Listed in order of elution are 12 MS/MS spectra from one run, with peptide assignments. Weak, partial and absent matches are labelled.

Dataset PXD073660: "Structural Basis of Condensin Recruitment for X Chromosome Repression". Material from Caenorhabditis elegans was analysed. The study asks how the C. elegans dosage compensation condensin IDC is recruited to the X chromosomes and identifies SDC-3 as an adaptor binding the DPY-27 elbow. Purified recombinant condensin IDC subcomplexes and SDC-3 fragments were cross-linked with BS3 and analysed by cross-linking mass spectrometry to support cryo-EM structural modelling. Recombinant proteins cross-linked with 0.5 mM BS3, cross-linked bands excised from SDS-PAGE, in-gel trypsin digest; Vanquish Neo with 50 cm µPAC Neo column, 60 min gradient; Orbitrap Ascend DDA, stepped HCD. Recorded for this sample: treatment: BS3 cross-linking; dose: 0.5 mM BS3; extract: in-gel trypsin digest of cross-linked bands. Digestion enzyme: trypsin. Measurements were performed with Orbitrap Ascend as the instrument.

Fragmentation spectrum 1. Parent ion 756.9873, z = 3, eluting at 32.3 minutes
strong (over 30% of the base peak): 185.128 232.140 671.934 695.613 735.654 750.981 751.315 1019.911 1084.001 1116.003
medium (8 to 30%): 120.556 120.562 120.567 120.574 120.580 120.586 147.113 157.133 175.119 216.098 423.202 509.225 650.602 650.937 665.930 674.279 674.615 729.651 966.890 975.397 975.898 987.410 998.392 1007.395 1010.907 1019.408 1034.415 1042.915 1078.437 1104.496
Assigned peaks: 175.119 -> y1; 232.140 -> y2; 423.202 -> y7^2; 509.225 -> y9^2; 1007.395 -> y17^2; 671.934 -> y17^3; 1042.915 -> y18^2; 695.613 -> y18^3; 1078.437 -> y19^2; 185.128 -> b2; 1019.408 -> b18^2; 975.397 -> y17-64^2; 998.392 -> y17-18^2; 157.133 -> a2; 735.654 -> p-64^3; 750.981 -> p-18^3; 751.315 -> p-17^3; 975.898 -> y17-64^2 iso1; 1019.911 -> b18^2 iso1
Hits:
1) LAAPVEVEEM[+15.9949]EGDNNRNDGR with a calcium ion in place of two protons (+37.947 Da); the site is not settled	0.35

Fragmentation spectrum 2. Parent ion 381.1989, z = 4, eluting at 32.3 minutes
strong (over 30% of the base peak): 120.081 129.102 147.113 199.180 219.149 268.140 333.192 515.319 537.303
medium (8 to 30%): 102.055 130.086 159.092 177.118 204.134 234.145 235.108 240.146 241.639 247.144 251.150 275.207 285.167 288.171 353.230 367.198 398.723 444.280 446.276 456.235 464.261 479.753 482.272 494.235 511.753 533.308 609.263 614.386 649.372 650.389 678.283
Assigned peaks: 147.113 -> y1; 275.207 -> y2; 649.372 -> y5; 398.723 -> y6^2; 456.235 -> y7^2; 268.140 -> b2; 482.272 -> b4; 241.639 -> b4^2; 494.235 -> b8^2; 129.102 -> y1-18; 130.086 -> y1-17; 511.753 -> y8-18^2; 464.261 -> b4-18; 240.146 -> a2; 353.230 -> a3; 102.055 -> E immonium; 120.081 -> F immonium
Hits:
1) E[-18.0106]RITEDFNM[+15.9949]LKK	0.40
2) ERIT[-18.0106]EDFNM[+15.9949]LKK	0.35
3) ERITE[-18.0106]DFNM[+15.9949]LKK	0.10
The doubt is over which residue is modified.
From protein: Mitotic chromosome and X-chromosome-associated protein mix-1 (mix-1, Q09591)

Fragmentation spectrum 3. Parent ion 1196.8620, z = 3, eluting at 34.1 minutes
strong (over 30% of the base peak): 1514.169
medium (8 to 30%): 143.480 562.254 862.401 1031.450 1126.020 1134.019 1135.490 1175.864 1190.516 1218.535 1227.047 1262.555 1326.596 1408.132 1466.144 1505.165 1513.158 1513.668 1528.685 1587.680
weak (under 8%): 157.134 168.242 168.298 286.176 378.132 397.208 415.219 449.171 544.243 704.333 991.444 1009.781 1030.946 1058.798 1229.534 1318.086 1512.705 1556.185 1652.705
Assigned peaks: -
Hits: unknown

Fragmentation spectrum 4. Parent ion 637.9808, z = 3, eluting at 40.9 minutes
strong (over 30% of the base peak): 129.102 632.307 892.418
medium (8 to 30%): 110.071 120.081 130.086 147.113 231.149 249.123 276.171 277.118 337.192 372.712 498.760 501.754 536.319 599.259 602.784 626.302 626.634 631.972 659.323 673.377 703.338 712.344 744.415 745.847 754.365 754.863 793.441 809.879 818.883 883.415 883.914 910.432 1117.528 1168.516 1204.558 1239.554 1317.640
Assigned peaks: 147.113 -> y1; 536.319 -> y4; 673.377 -> y5; 337.192 -> y5^2; 744.415 -> y6; 372.712 -> y6^2; 501.754 -> y8^2; 1117.528 -> y9; 1204.558 -> y10; 602.784 -> y10^2; 1317.640 -> y11; 659.323 -> y11^2; 754.365 -> y12^2; 818.883 -> y13^2; 892.418 -> y14^2; 276.171 -> b2; 910.432 -> b7; 1168.516 -> b9; 1239.554 -> b10; 883.415 -> b14^2; 129.102 -> y1-18; 130.086 -> y1-17; 745.847 -> y12-17^2; 809.879 -> y13-18^2; 631.972 -> p-18^3; 632.307 -> p-17^3; 249.123 -> int FE-28; 277.118 -> int FE; 110.071 -> H immonium; 120.081 -> F immonium; 754.863 -> y12^2 iso1; 883.914 -> b14^2 iso1
Hits:
1) KFEW[+3.9949]LSDEEAHFNKK	0.90
Explained intensity: 89%; Bonds covered: 11 of 14; From protein: Mitotic chromosome and X-chromosome-associated protein mix-1 (mix-1, Q09591)

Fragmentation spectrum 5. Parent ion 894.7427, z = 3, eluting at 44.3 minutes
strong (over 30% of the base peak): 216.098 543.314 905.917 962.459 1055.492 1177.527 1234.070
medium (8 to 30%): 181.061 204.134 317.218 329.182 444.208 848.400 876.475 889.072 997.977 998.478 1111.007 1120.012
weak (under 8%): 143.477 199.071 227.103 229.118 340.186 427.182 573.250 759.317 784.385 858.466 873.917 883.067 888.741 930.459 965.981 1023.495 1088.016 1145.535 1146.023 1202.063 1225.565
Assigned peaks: 204.134 -> y2; 317.218 -> y3; 543.314 -> y5; 848.400 -> y14^2; 905.917 -> y15^2; 962.459 -> y16^2; 997.977 -> y17^2; 1055.492 -> y18^2; 1120.012 -> y19^2; 1177.527 -> y20^2; 1234.070 -> y21^2; 216.098 -> b2; 329.182 -> b3; 444.208 -> b4; 573.250 -> b5; 759.317 -> b7; 873.917 -> y15-64^2; 930.459 -> y16-64^2; 965.981 -> y17-64^2; 1023.495 -> y18-64^2; 1088.016 -> y19-64^2; 1111.007 -> y19-18^2; 1202.063 -> y21-64^2; 1225.565 -> y21-17^2; 199.071 -> b2-17; 427.182 -> b4-17; 888.741 -> p-18^3; 889.072 -> p-17^3; 227.103 -> int PE; 229.118 -> int LD; 340.186 -> int PEI; 998.478 -> y17^2 iso1
Hits:
1) SQLDEN[+0.9840]AIDEQESYRNM[+15.9949]VPEIGK	0.98
Explained intensity: 91%; Bonds covered: 11 of 22; From protein: Condensin complex subunit dpy-26 (dpy-26, G5EGE9)

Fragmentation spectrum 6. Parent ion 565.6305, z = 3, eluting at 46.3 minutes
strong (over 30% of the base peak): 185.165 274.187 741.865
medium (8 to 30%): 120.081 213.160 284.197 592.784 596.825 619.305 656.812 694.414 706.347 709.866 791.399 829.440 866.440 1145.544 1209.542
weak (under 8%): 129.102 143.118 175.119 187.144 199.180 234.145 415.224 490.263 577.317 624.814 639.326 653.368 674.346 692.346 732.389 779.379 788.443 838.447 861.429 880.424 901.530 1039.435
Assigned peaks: -
Hits: unidentified

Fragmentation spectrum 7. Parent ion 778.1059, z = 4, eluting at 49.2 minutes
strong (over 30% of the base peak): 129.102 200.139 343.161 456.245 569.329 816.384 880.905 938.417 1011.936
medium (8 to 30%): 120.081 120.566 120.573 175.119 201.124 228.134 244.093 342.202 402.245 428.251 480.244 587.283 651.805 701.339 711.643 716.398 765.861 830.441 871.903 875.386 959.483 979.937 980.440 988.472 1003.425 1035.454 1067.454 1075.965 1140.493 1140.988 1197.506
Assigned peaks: 175.119 -> y1; 402.245 -> y3; 587.283 -> y9^2; 651.805 -> y10^2; 701.339 -> y11^2; 765.861 -> y12^2; 816.384 -> y13^2; 880.905 -> y14^2; 938.417 -> y15^2; 1011.936 -> y16^2; 1075.965 -> y17^2; 1140.493 -> y18^2; 1197.506 -> y19^2; 228.134 -> b2; 343.161 -> b3; 456.245 -> b4; 569.329 -> b5; 716.398 -> b6; 830.441 -> b7; 959.483 -> b8; 871.903 -> y14-18^2; 979.937 -> y16-64^2; 1003.425 -> y16-17^2; 1067.454 -> y17-17^2; 129.102 -> a1; 200.139 -> a2; 428.251 -> a4; 244.093 -> int NE; 342.202 -> int DIL; 120.081 -> F immonium; 980.440 -> y16-64^2 iso1; 1140.988 -> y18^2 iso1
Hits:
1) [+57.0215]-VADILFNEQM[+15.9949]DETEVEERNEQDVQR	0.75

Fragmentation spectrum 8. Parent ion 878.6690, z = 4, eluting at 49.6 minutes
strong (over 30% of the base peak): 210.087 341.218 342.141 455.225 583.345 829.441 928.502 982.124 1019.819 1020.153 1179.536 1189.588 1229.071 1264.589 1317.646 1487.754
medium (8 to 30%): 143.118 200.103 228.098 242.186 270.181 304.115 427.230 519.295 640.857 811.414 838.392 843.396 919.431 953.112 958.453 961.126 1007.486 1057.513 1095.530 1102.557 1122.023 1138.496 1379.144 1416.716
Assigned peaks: 519.295 -> y10^2; 583.345 -> y11^2; 640.857 -> y12^2; 1007.486 -> y18^2; 1122.023 -> y20^2; 1179.536 -> y21^2; 1229.071 -> y22^2; 1264.589 -> y23^2; 843.396 -> y23^3; 919.431 -> y25^3; 953.112 -> y26^3; 982.124 -> y27^3; 1019.819 -> y28^3; 1057.513 -> y29^3; 1095.530 -> y30^3; 228.098 -> b2; 342.141 -> b3; 455.225 -> b4; 210.087 -> b2-18; 200.103 -> a2; 427.230 -> a4; 304.115 -> int STD; 341.218 -> int NLI; 1020.153 -> y28^3 iso1
Hits:
1) [+42.0106]-NANLISTDIAVDNDVNM[+15.9949]EEDDKPGPSRPATVR	0.35

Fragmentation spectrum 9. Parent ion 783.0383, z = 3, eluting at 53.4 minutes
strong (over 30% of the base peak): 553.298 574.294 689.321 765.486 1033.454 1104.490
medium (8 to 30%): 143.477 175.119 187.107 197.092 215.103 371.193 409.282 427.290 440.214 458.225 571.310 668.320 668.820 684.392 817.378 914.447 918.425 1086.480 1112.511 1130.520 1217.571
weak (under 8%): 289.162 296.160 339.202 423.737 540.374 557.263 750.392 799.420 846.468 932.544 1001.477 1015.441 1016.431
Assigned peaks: 175.119 -> y1; 289.162 -> y2; 574.294 -> y5; 689.321 -> y6; 817.378 -> y7; 918.425 -> y8; 1033.454 -> y9; 1104.490 -> y10; 1217.571 -> y11; 215.103 -> b2; 371.193 -> b4; 458.225 -> b5; 571.310 -> b6; 684.392 -> b7; 799.420 -> b8; 914.447 -> b9; 1001.477 -> b10; 1130.520 -> b11; 557.263 -> y5-17; 1015.441 -> y9-18; 1016.431 -> y9-17; 1086.480 -> y10-18; 197.092 -> b2-18; 296.160 -> b3-18; 440.214 -> b5-18; 553.298 -> b6-18; 1112.511 -> b11-18; 187.107 -> a2
Hits:
1) [+26.0157]-STVGSILDDSELADTQDPSTNR	0.90
Explained intensity: 81%; Bonds covered: 17 of 21; From protein: Condensin complex subunit capg-1 (capg-1, G5EFJ4)

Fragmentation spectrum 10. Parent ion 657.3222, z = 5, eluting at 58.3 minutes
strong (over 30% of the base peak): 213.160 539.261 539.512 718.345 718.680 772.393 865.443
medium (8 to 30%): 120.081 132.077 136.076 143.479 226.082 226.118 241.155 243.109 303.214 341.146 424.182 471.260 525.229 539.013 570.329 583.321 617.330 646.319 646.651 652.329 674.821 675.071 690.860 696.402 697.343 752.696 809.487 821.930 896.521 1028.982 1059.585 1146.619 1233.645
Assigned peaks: -
Hits: no reliable match

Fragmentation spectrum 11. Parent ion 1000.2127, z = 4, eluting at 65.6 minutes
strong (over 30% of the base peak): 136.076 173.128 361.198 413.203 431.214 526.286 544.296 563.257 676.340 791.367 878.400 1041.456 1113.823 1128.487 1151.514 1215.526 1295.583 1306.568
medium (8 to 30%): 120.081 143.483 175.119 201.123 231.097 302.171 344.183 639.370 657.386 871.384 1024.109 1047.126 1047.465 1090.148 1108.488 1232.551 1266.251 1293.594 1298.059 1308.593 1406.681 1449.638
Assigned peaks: 175.119 -> y1; 361.198 -> y2; 563.257 -> y4; 676.340 -> y5; 791.367 -> y6; 878.400 -> y7; 1041.456 -> y8; 1128.487 -> y9; 1215.526 -> y10; 1449.638 -> y12; 1024.109 -> y26^3; 201.123 -> b2; 302.171 -> b3; 431.214 -> b4; 544.296 -> b5; 657.386 -> b6; 413.203 -> b4-18; 526.286 -> b5-18; 639.370 -> b6-18; 173.128 -> a2; 231.097 -> int TE; 344.183 -> int ITE; 120.081 -> F immonium; 136.076 -> Y immonium
Hits:
1) SITEIIAEADNNIPSEQIDKDIDSFSSYSDISDWR and an aluminium ion in place of three protons (+23.958 Da), position not fixed by the fragments	0.90
From protein: Condensin complex subunit 1 (dpy-28, Q9U2M1)

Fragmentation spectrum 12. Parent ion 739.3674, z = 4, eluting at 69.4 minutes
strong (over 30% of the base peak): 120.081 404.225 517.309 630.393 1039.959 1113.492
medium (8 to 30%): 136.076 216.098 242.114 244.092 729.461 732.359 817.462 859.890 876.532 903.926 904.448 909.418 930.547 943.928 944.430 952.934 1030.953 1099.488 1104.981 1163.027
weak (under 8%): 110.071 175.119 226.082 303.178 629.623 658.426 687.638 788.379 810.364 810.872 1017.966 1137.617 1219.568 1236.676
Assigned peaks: -
Hits: no peptide assigned